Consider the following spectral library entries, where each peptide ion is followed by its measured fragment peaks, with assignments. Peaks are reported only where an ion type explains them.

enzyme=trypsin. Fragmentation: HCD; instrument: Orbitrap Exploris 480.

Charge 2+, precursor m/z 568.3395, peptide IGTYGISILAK
129.10	25	y1-H2O
130.09	8	y1-NH3
136.08	46	imm Y
143.12	17	a2
147.11	26	y1
159.08	8	internal-GT
171.11	46	b2
200.14	5	y2-H2O
201.12	6	y2-NH3
218.15	30	y2
221.09	6	internal-YG
227.17	4	internal-IL
237.12	44	internal-TY-CO
247.11	6	internal-TY-H2O
254.15	15	b3-H2O
258.14	5	internal-GIS
265.12	9	internal-TY
272.16	26	b3
304.13	8	internal-GTY-H2O
314.21	9	y3-NH3
322.14	9	internal-GTY
331.23	31	y3
371.23	7	internal-GISI
379.16	6	internal-GTYG
421.21	4	internal-YGIS
432.76	4	y8 2+
435.23	2	b4
444.32	8	y4
492.24	3	b5
502.79	26	y10-H2O 2+
531.35	35	y5
587.32	4	b6-H2O
644.43	18	y6
674.36	12	b7-H2O
692.36	3	b7
701.46	100	y7
787.43	12	b8-H2O
864.52	45	y8
965.57	15	y9
1004.57	13	y10-H2O
1022.59	57	y10
Confidence in the match: 99%